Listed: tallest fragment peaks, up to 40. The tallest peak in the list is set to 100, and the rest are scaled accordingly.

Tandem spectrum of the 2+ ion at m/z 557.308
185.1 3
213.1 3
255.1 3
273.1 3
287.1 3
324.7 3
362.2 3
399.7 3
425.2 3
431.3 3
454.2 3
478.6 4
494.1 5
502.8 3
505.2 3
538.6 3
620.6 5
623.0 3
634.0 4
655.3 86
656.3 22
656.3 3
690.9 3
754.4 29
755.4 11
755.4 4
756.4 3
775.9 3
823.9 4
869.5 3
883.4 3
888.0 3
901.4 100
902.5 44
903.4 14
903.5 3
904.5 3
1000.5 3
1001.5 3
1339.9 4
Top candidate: IVFVGFFER
Reliability: 99%
Modifications: none
Calculated mass: 1112.6019 Da
Share of listed intensity explained: 75%
Cleavages seen: 4 of 8
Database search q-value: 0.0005
Observed mass: 1112.601 Da
Order not fixed by the main ion series: G5-R9
Assigned peaks: 655.3 = y5, 754.4 = y6, 901.4 = y7, 1000.5 = y8, 213.1 = b2, 287.1 = y2-NH3, 883.4 = y7-H2O, 185.1 = a2, 431.3 = a4, 656.3 = y5 13C, 755.4 = y6 13C, 902.5 = y7 13C

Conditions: Species: Euglena gracilis. Conditions of this sample: strain: NIES-48; material: cells; treatment: anaerobic (sealed, dark, no shaking, 2 days); medium: nitrogen-free modified Cramer-Myers medium pH 3.5; extract: K-epsilon-GG ubiquitin remnant peptide enrichment; method: timsTOF HT, 60 min gradient, DDA. Cleaved with trypsin. Fragment masses are of low resolution, good to about 0.5 m/z.